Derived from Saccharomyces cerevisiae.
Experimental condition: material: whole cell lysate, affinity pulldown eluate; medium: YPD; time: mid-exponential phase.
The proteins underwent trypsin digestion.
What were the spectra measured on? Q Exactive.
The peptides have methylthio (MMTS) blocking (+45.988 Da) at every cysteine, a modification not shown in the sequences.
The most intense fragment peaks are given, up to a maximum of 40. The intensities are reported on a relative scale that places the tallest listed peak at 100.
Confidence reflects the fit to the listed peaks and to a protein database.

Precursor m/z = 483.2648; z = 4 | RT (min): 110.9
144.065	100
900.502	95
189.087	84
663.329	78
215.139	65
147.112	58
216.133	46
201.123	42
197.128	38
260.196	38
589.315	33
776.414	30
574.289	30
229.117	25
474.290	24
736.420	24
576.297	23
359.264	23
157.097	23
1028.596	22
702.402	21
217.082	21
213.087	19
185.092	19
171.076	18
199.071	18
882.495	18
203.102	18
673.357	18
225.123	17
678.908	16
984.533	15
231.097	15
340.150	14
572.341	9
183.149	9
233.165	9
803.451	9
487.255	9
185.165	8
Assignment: DTEIDLSKKPTLDDVLK, probability 99%
Modified residues: none | Monoisotopic mass: 1929.0306 Da | Error: -0.3 ppm | Share of listed intensity explained: 64% | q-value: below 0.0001 | Protein match: Very-long-chain enoyl-CoA reductase (TSC13, Q99190) | Measured neutral mass: 1929.030 Da | Residues whose order the peaks leave open: D1-T2, E3-I4, L6-K8
Ion assignments: 147.112 y1, 189.087 a2, 197.128 int. TL-H2O, 199.071 b2-H2O, 201.123 int. LS, 203.102 int. TE-CO, 213.087 int. TE-H2O, 215.139 int. TL, 216.133 int. SK, 217.082 b2, 229.117 int. ID, 231.097 int. TE, 260.196 y2, 359.264 y3, 474.290 y4, 589.315 y5, 678.908 y12++, 702.402 y6, 736.420 y13++, 803.451 y7, 882.495 y8-H2O, 900.502 y8, 1028.596 y9